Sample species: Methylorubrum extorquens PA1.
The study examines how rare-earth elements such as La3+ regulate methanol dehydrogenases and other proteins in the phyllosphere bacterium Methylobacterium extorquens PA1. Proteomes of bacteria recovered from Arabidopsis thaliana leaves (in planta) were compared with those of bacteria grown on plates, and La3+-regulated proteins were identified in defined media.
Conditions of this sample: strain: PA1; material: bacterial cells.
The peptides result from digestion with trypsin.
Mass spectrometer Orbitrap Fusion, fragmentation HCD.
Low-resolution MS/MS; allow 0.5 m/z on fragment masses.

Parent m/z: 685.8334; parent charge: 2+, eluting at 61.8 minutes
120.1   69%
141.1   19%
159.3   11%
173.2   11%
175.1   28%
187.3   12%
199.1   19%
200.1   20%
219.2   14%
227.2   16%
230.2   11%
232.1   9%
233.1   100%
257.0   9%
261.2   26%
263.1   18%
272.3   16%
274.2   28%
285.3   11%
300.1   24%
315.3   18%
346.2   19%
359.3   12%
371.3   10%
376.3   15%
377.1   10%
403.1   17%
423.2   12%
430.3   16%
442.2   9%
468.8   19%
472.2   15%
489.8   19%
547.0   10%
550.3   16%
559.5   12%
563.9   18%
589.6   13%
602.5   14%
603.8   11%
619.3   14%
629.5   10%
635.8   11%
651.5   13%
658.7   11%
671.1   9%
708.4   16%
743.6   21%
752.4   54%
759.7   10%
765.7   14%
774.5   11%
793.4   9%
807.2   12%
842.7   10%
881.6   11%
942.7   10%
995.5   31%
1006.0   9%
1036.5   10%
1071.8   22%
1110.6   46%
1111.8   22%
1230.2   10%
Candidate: IFDNETTFEVR
Estimated confidence: 0.99
Mass error: +0.6 ppm; Intensity explained: 46%; Backbone bonds with an ion: 10 of 10; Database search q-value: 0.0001; Order taken from the database: none
Fragment ions:
175.1 → y1
274.2 → y2
403.1 → y3
550.3 → y4
651.5 → y5
752.4 → y6
881.6 → y7
995.5 → y8
1110.6 → y9
629.5 → y10²⁺
261.2 → b2
376.3 → b3
619.3 → b5
472.2 → b4-H2O
233.1 → a2
793.4 → a7
120.1 → imm(F)
1111.8 → y9 isotope